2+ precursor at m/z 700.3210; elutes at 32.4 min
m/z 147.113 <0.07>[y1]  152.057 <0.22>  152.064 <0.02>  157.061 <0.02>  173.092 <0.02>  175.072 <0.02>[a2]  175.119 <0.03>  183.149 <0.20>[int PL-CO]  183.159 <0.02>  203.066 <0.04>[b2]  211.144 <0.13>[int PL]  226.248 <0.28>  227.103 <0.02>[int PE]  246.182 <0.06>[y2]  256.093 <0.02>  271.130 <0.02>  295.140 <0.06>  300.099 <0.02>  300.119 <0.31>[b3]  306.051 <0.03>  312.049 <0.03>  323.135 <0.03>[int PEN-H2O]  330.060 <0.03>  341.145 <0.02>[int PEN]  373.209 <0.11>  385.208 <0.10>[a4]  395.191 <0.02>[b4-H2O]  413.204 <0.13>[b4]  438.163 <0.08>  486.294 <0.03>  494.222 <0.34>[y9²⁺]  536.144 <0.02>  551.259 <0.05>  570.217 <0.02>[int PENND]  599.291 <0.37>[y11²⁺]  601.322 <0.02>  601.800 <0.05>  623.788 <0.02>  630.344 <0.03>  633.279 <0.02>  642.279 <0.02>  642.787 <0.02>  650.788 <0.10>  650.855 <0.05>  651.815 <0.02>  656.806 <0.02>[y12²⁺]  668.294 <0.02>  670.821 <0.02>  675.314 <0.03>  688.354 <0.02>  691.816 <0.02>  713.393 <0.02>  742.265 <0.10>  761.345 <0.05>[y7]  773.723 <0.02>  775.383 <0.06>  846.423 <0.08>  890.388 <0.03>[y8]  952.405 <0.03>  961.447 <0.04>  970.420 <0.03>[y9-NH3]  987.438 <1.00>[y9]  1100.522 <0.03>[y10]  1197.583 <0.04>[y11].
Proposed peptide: SDPLPENNDGDVK (0.99)
Modifications: none
Calculated mass: 1398.6263 Da
Precursor mass error: +0.8 ppm
Share of listed intensity explained: 62%
Bonds covered: 8 of 12
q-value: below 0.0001
Order taken from the database: N7-D11

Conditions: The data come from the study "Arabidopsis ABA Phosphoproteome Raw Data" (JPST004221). The specimen is from Arabidopsis thaliana. Sample details: strain: Col-0; genotype: wild type; material: shoot; treatment: abscisic acid (ABA); dose: 50 µM; time: 90 min; extract: phosphopeptide enrichment (HAMMOC). enzyme=trypsin. The fragmentation method was HCD, and the measurements were made on Q Exactive.